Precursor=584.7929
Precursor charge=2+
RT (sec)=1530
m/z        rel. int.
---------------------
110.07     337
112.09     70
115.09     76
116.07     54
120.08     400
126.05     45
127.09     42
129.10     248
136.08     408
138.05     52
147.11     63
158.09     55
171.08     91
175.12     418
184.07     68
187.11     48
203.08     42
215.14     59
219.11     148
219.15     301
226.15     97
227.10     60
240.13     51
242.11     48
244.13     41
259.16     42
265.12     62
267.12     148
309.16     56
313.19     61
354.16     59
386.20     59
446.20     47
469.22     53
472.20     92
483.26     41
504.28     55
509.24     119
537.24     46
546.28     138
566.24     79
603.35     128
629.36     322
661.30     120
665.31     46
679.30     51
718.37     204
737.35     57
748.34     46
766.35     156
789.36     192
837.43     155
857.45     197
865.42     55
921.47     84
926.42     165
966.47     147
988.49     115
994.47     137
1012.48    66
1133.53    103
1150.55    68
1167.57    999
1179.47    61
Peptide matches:
  YMRDVTVER (near certain)
Molecular formula: C49H81N15O16S; Calculated mass: 1167.5706 Da; Mass error: +0.5 ppm; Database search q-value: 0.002; Measured neutral mass: 1167.571 Da
Assignments: {"Imm-R-NH3": 112.09, "Imm-Y": 136.08, "y1-NH3": 158.09, "y1": 175.12, "y4-NH3²⁺": 244.13, "a2": 267.12, "y3-NH3": 386.20, "y4": 504.28, "b4": 566.24, "y5": 603.35, "b5": 665.31, "y6": 718.37, "b6-H2O": 748.34, "b6": 766.35, "a7": 837.43, "y7-NH3": 857.45, "b7": 865.42, "a8": 966.47, "y8-NH3": 988.49, "b8": 994.47}
Apparently also in the isolation window: EIHQDWANR [z=2] - y4 546.28, y5 661.30, y6 789.36, y7 926.42

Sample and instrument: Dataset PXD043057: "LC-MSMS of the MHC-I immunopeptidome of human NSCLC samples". The biological source of the sample is Homo sapiens. Sample details: material: lung tumor tissue; clinical group: non-small cell lung carcinoma; extract: MHC class I immunoprecipitation (W6/32), eluted peptides. No digest: the peptides were measured without adding a protease. Instrument = orbitrap.